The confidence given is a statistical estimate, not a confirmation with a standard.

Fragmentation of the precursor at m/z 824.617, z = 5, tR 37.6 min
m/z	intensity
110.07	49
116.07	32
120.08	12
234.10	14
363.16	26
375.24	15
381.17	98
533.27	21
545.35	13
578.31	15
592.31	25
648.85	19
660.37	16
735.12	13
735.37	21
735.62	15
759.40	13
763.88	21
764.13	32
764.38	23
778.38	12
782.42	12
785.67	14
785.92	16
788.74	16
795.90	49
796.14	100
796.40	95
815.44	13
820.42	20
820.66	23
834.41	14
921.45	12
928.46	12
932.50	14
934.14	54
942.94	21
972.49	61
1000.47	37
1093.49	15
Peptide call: AVTAALAKIAEAEHEKGNPFQVSVFTGASTGDSC[Propionamide]DGILSR (40%)
Assignments: H immonium 110.07, y6 660.37, y3 375.24, y10 1093.49, y7 834.41, b22+++ 759.40, y5 545.35, y8 921.45, F immonium 120.08

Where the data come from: The sample is from Akkermansia muciniphila ATCC BAA-835. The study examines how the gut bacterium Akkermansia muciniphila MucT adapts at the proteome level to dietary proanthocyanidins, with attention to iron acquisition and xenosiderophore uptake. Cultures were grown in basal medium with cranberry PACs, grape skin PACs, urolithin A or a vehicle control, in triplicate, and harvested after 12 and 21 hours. Conditions of this sample: strain: MucT (ATCC BAA-835); material: cells; medium: basal medium; treatment: vehicle control; time: 12 h. The protein sample was treated with trypsin for digestion. Instrument: Orbitrap Exploris 480, HCD.